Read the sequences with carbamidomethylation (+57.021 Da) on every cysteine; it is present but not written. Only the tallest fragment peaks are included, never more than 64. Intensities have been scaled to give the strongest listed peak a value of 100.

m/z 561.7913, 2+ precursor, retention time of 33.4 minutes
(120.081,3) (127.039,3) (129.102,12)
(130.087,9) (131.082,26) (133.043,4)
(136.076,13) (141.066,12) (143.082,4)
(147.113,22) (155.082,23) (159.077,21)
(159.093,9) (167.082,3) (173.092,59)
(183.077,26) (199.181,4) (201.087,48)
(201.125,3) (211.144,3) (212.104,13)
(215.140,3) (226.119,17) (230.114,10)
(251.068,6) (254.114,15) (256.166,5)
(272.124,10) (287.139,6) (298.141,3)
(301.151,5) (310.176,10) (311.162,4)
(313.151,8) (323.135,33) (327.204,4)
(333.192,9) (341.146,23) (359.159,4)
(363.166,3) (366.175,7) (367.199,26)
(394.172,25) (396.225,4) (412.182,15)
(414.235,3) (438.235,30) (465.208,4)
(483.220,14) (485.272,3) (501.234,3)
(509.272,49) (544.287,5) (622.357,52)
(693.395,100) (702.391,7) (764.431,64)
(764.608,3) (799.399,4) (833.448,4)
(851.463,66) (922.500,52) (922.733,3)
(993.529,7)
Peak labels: y1-H2O 129.102, y1-NH3 130.087, int. AS-CO 131.082, immonium Y 136.076, int. AS-H2O 141.066, int. AA 143.082, y1 147.113, int. AS 159.077, a2 173.092, b2-H2O 183.077, b2 201.087, int. AAS-H2O 212.104, int. AAS 230.114, b3-H2O 254.114, int. AAL 256.166, b3 272.124, int. AASA 301.151, y2 310.176, int. AALA 327.204, b4-H2O 341.146, b4 359.159, int. AAGY 363.166, y3 367.199, b5-H2O 412.182, y4 438.235, b6-H2O 483.220, b6 501.234, y5 509.272, y6 622.357, y7 693.395, y8 764.431, y9-H2O 833.448, y9 851.463, y10 922.500, y11 993.529
Best match: EAASAALAAGYK
Confidence in the match: 99%
Mods: none
Error: -3.2 ppm
Share of listed intensity explained: 80%
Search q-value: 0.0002
Protein: alpha,alpha-trehalase (AO090120000052, Q2U6X8)
Precursor neutral mass: 1121.568 Da
Order not shown by the fragments: none

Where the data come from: The study covers Lathyrus oleraceus and Aspergillus oryzae RIB40. Aqueous extracts of colonized peas; SDC lysis, TCEP/CAA reduction-alkylation, Lys-C/trypsin digestion, C18 cleanup; nanoLC C18 85 min gradient, Orbitrap Exploris 480 DDA HCD, technical triplicates. Conditions of this sample: material: aqueous extract of colonized pea; time: 7 days; medium: whole yellow pea (solid-state fermentation). Proteins were cut into peptides with trypsin. The instrument was Orbitrap Exploris 480.